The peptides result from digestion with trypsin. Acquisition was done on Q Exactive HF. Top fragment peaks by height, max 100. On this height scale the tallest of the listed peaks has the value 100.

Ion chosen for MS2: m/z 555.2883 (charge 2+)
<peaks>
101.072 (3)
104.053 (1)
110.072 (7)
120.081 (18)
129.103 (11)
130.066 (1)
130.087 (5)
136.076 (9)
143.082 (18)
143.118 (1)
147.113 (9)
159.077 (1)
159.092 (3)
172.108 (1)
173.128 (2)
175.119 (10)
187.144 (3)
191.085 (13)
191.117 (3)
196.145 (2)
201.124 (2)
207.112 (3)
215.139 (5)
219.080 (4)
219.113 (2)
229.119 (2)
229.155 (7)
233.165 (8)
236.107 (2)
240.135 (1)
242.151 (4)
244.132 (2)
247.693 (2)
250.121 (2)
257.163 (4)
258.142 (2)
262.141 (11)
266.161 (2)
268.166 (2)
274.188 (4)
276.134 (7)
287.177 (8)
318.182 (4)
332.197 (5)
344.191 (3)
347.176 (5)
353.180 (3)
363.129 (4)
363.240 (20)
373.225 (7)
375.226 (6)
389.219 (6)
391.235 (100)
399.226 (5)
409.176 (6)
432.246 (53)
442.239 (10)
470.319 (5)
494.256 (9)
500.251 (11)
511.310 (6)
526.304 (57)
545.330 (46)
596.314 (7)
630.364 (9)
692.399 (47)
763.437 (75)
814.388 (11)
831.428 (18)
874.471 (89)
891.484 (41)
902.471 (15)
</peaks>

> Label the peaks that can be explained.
{"147.113": "y1", "262.141": "y2", "375.226": "y3", "432.246": "y4", "545.330": "y5", "692.399": "y6", "763.437": "y7", "219.080": "b2", "129.103": "y1-18", "130.087": "y1-17", "244.132": "y2-18", "874.471": "y8-17", "191.085": "a2", "191.117": "int(AF-28)", "201.124": "int(LD-28)", "219.113": "int(AF)", "229.119": "int(LD)", "318.182": "int(FLG)", "332.197": "int(AFL)", "389.219": "int(AFLG)", "399.226": "int(LGLD)", "101.072": "imm. Q", "104.053": "imm. M", "120.081": "imm. F"}

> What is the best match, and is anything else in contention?
SMQAFLGLDK (prob. 0.99)

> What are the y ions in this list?
y1, y2, y3, y4, y5, y6 and y7.

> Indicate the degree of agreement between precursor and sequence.
Theory gives m/z 555.2866; the error is then +3.0 ppm.

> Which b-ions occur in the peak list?
b2.